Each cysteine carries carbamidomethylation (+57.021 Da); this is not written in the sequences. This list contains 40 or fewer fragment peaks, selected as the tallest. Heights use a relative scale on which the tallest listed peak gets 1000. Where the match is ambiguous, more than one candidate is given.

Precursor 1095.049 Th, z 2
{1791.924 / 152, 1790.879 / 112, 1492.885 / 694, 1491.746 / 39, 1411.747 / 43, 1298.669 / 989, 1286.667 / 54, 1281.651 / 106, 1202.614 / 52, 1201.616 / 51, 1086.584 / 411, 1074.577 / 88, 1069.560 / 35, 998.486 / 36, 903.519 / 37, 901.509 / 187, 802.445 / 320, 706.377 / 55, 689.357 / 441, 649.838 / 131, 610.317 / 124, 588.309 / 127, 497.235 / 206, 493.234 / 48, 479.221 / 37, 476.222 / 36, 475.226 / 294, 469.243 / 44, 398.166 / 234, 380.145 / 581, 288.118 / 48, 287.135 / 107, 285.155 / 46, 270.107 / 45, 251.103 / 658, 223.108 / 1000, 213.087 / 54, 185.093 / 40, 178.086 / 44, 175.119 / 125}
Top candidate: (ac)-VEKSYELPDGQVITIGNER
Conf.: high, 90%
Modifications: acetylation on the N-terminus
Molecular formula: C95H153N25O34
Monoisotopic mass: 2188.1012 Da
Intensity explained: 83%
Observed mass: 2188.083 Da
Residues the ladder does not order: V1-K3, S4-E6, G10-Q11, G16-E18
What each peak is:
mz,ion
175.119,y1
185.093,int(PD-CO)
213.087,int(PD)
223.108,int(SY-CO)
251.103,int(SY)
270.107,int(PDG)
285.155,int(GQV)
287.135,y2-NH3
380.145,int(SYE)
398.166,int(PDGQ)
475.226,y4
497.235,int(PDGQV)
588.309,y5
610.317,int(PDGQVI)
649.838,y12(2+)
689.357,y6
706.377,y13(2+)
802.445,y7
901.509,y8
1069.560,y10-NH3
1086.584,y10
1201.616,y11
1202.614,y11 isotope
1281.651,y12-NH3
1298.669,y12
1411.747,y13
1790.879,y16

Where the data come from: Sample organism: Homo sapiens. Recorded for this sample: material: colon mucosa biopsy; clinical group: rheumatoid arthritis, gastrointestinal healthy; method: label-free LC-MS/MS, Q Exactive Plus, positive DDA. Acquired with HCD fragmentation.